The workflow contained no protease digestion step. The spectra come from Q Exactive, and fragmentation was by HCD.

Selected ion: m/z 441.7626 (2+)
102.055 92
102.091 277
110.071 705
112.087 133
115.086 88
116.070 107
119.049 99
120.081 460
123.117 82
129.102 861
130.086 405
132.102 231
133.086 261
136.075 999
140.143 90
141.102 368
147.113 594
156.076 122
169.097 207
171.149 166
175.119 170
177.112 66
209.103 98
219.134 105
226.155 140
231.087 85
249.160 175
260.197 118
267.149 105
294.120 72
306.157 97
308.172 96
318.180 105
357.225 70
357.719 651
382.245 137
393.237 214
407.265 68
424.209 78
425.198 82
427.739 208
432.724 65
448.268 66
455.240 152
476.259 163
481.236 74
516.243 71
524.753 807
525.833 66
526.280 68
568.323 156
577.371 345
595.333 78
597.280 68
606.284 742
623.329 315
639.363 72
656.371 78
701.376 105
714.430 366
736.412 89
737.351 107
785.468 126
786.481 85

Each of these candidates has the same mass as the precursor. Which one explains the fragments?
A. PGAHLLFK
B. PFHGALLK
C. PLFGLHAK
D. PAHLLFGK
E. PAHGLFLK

Option: E; peptide: PAHGLFLK.

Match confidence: confident
Fragment ions: {"110.071": "imm H", "120.081": "imm F", "129.102": "y1-H2O", "130.086": "y1-NH3", "141.102": "a2", "147.113": "y1", "169.097": "b2", "260.197": "y2", "306.157": "b3", "308.172": "int HGL", "318.180": "int GLF", "357.719": "y6^2+", "393.237": "y7^2+", "407.265": "y3", "448.268": "a5", "455.240": "int HGLF", "476.259": "b5", "577.371": "y5", "595.333": "a6", "623.329": "b6", "714.430": "y6", "736.412": "b7", "785.468": "y7"}